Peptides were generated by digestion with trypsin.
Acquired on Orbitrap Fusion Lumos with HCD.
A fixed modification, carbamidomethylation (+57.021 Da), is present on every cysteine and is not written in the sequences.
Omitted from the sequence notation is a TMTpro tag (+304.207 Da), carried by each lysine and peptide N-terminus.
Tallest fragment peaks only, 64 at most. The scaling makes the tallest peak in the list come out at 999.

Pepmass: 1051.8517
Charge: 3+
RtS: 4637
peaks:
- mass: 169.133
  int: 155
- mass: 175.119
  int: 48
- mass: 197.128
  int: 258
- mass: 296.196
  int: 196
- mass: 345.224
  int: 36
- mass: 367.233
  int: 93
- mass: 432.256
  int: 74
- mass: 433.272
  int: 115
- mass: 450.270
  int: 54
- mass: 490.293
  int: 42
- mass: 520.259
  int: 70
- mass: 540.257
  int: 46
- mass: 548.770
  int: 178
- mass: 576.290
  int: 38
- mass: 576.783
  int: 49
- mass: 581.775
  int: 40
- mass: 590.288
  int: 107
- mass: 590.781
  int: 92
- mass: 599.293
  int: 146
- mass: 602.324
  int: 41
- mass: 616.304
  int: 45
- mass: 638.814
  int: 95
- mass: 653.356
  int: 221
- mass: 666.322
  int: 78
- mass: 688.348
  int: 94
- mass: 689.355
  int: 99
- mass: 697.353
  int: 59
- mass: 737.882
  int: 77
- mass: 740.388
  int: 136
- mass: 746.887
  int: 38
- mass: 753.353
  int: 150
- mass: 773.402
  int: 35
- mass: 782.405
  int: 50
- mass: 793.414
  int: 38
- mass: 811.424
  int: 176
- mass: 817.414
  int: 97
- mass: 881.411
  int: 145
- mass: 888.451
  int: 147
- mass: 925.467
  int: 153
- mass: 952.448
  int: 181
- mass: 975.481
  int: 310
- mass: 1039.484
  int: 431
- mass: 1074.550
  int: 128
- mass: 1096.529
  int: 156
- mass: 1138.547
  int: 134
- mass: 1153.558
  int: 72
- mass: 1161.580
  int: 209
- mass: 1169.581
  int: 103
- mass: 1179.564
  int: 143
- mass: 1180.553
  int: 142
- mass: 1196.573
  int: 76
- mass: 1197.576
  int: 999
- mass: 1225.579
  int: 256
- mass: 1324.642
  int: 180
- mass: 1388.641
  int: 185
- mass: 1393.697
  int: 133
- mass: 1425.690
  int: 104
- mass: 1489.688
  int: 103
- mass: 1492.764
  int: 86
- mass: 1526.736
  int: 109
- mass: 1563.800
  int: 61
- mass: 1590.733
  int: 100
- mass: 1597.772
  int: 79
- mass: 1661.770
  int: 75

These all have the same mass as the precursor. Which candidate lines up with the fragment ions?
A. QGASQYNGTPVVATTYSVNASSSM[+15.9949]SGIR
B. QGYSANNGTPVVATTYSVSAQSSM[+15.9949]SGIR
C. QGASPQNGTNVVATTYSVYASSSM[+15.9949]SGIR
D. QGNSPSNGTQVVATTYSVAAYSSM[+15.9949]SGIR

Select B (QGYSANNGTPVVATTYSVSAQSSM[+15.9949]SGIR).

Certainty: 99%
What each peak is:
| m/z | ion |
|---|---|
| 169.13 | int PV-CO |
| 175.12 | y1 |
| 197.13 | int PV |
| 296.20 | int PVV |
| 345.22 | y3 |
| 367.23 | int PVVA |
| 432.26 | y4 |
| 433.27 | b1 |
| 490.29 | b2 |
| 602.32 | y6-CH4SO |
| 653.36 | b3 |
| 666.32 | y6 |
| 689.36 | y7-CH4SO |
| 740.39 | b4 |
| 753.35 | y7 |
| 793.41 | b5-H2O |
| 811.42 | b5 |
| 817.41 | y8-CH4SO |
| 881.41 | y8 |
| 888.45 | y9-CH4SO |
| 925.47 | b6 |
| 952.45 | y9 |
| 975.48 | y10-CH4SO |
| 1039.48 | y10 |
| 1074.55 | y11-CH4SO |
| 1096.53 | b8 |
| 1138.55 | y11 |
| 1161.58 | y12-CH4SO |
| 1169.58 | a9 |
| 1179.56 | b9-H2O |
| 1180.55 | b9-NH3 |
| 1197.58 | b9 |
| 1225.58 | y12 |
| 1324.64 | y13-CH4SO |
| 1388.64 | y13 |
| 1393.70 | b11 |
| 1425.69 | y14-CH4SO |
| 1489.69 | y14 |
| 1492.76 | b12 |
| 1526.74 | y15-CH4SO |
| 1563.80 | b13 |
| 1590.73 | y15 |
| 1597.77 | y16-CH4SO |
| 1661.77 | y16 |